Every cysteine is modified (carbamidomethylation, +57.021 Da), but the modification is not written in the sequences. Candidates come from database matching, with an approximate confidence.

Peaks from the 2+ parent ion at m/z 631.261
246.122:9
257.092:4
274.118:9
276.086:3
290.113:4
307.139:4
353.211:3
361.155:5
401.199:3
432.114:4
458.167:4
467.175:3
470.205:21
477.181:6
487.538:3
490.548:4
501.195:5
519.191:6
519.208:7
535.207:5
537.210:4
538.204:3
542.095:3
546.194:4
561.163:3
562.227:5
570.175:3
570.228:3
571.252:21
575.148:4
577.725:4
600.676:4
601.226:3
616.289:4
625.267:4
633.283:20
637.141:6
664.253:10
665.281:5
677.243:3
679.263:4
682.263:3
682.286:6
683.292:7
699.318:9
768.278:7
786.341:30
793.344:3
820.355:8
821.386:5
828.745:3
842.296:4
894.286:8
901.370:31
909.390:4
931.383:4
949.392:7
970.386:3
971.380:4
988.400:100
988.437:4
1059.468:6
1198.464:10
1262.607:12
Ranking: {"SWSDSQTYCK": "firm, 99%"}
PTMs: only the fixed ones | Molecular formula: C53H76N14O20S | Intensity explained: 51% | Bond coverage: 7 of 9 | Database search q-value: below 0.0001 | Neutral mass: 1260.507 Da | Order taken from the database: S1-W2, C9-K10
Ion assignments: y(2) (307.139), y(3) (470.205), y(4) (571.252), y(5) (699.318), y(6) (786.341), y(7) (901.370), y(8) (988.400), b(2) (274.118), b(3) (361.155), y(2)-NH3 (290.113), y(5)-NH3 (682.286), y(8)-H2O (970.386), y(8)-NH3 (971.380), b(4)-H2O (458.167), a(2) (246.122)

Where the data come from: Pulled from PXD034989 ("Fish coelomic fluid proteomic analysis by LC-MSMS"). Digestion: trypsin. Instrument used: timsTOF Pro.